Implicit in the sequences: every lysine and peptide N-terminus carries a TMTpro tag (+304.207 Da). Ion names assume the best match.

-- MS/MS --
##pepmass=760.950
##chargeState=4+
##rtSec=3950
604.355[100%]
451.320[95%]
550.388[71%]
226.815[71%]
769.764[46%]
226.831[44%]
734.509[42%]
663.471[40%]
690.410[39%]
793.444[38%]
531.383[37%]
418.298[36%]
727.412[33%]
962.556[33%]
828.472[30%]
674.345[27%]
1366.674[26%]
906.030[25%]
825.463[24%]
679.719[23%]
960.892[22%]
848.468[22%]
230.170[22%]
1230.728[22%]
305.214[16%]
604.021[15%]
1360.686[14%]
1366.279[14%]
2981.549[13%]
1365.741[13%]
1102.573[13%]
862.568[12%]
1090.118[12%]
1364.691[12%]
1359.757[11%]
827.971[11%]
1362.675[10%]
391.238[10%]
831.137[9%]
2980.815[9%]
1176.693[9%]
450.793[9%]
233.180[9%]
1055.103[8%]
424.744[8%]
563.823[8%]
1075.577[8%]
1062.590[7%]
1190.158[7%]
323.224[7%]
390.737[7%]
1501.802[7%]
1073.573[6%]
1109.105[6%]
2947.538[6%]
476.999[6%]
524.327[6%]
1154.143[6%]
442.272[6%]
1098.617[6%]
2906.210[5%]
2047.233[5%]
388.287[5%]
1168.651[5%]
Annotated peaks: 305.214 cleaved tag, 450.793 b2(2+), 451.320 y1, 524.327 b3(2+), 550.388 y2, 604.355 b7(3+), 663.471 y3, 679.719 b9(3+), 734.509 y4, 769.764 b12(3+), 793.444 b13(3+), 831.137 b14(3+), 862.568 y5, 906.030 b7(2+), 1062.590 y14-NH3(2+), 1090.118 b11(2+), 1154.143 b12(2+), 1176.693 b4, 1230.728 y9
Likeliest peptide: KYFESKDPEAAQALVK
Confidence in the match: 99%
Modifications: only the fixed ones; Chemical formula: C115[13C]28H230N24[15N]8O38; Calculated monoisotopic mass: 3039.7751 Da; From protein: RNA polymerase sigma factor (rp32, Q6MI57); Protein positions: 127-142; Taxon: Bdellovibrio bacteriovorus; Order not fixed by the main ion series: K1-Y2, S5-D7, P8-E9

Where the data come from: Sampled organism(s): Bdellovibrio bacteriovorus HD100. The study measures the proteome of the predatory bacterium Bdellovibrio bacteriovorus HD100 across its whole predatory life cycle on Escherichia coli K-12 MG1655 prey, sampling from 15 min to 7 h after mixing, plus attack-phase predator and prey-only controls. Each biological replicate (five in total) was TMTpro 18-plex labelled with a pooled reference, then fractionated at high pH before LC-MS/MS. Conditions of this sample: strain: HD100 and K-12 MG1655; material: cell pellet; genotype: wild type; medium: Ca/HEPES buffer. Protease: trypsin. MS/MS acquired on Orbitrap Fusion Lumos.